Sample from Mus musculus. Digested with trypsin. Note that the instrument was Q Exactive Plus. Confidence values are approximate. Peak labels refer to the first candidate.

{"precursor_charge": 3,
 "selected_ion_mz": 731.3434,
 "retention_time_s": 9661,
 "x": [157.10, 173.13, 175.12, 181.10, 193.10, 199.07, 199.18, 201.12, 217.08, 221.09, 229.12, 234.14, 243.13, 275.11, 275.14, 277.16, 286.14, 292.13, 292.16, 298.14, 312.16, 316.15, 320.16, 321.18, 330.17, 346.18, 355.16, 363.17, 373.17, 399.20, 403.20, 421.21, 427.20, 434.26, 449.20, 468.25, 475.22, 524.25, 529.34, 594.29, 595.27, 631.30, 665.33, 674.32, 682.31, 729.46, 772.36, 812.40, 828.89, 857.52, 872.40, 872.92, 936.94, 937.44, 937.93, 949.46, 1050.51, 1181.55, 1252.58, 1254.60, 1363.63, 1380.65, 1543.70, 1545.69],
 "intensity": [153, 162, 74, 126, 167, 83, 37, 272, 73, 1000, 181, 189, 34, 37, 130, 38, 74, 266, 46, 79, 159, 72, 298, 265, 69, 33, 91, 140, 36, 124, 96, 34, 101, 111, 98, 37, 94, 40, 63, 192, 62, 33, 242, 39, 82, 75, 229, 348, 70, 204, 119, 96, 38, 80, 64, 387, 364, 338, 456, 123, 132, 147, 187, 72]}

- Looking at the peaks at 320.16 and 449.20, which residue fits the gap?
  Observed difference: 129.04. Matching residue: glutamate (E). Residue mass: 129.04.

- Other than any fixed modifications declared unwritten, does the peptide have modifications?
  Yes, the following: carbamidomethylation on C15.

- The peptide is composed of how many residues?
  Number of residues: 19.

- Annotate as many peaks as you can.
  234.14 is y2+, 321.18 is y3+, 434.26 is y4+, 594.29 is y5+, 665.33 is y6+, 949.46 is y8+, 1050.51 is y9+, 1181.55 is y10+, 1252.58 is y11+, 1543.70 is y13+, 772.36 is y13++, 828.89 is y14++, 936.94 is y16++, 221.09 is b2+, 320.16 is b3+, 449.20 is b4+, 193.10 is a2+, 292.16 is a3+, 421.21 is a4+, 157.10 is GV internal, 173.13 is SI-CO internal, 199.07 is ES-H2O internal, 201.12 is SI internal, 217.08 is ES internal, 229.12 is VE internal, 277.16 is IY internal, 286.14 is GVE internal, 292.13 is YQ internal, 298.14 is VES-H2O internal, 312.16 is ESI-H2O internal, 316.15 is VES internal, 330.17 is ESI internal, 363.17 is YQA internal, 373.17 is GVES internal, 937.44 is y16++ M+1

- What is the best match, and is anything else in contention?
  YGVESIYQAMTHFAC[Carbamidomethyl]LSSK
Certainty: confident

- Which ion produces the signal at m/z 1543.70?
  The ion y13+ gives the peak at m/z 1543.70; it corresponds to the last 13 residues (YQAMTHFACLSSK), charge 1+.

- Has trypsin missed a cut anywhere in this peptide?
  No missed sites.

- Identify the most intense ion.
  The peak at m/z 221.09 is assigned to b2+, which represents the first 2 residues (YG), charge 1+.